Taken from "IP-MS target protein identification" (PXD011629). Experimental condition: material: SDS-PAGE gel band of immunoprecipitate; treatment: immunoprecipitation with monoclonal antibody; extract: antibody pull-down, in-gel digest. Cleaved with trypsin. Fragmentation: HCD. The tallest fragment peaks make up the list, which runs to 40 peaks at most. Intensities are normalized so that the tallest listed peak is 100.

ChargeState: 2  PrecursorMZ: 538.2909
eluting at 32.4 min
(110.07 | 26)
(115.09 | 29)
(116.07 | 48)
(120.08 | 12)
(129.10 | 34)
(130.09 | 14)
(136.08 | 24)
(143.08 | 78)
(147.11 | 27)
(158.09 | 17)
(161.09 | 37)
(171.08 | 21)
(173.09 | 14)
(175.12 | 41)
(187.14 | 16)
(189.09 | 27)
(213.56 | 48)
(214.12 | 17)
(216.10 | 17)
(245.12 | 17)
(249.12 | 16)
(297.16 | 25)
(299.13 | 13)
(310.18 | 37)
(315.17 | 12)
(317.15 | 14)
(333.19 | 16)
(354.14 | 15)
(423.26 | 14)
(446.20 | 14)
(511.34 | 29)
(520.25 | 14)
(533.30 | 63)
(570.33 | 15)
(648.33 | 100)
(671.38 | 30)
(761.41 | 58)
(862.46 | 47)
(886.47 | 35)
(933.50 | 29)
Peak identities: [(175.12, "y1"), (333.19, "y3"), (533.30, "y5"), (648.33, "y6"), (761.41, "y7"), (862.46, "y8"), (933.50, "y9"), (143.08, "b2"), (214.12, "b3"), (315.17, "b4"), (158.09, "y1-NH3"), (245.12, "y2-NH3"), (297.16, "b4-H2O"), (115.09, "a2"), (173.09, "internal-AT")]
Candidate peptides:
* AAATIDSLASR (0.99)
Chemical formula: C44H78N14O17; Calculated monoisotopic mass: 1074.5669 Da; Precursor error: +0.3 ppm; Cleavages seen: 7 of 10; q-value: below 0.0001
Probable second peptide in the scan: STSQTFIYK, 2+, precursor 537.78. Ions: y1 147.11, b2 189.09, y2 310.18, y3 423.26, y4 570.33, y5 671.38, y7 886.47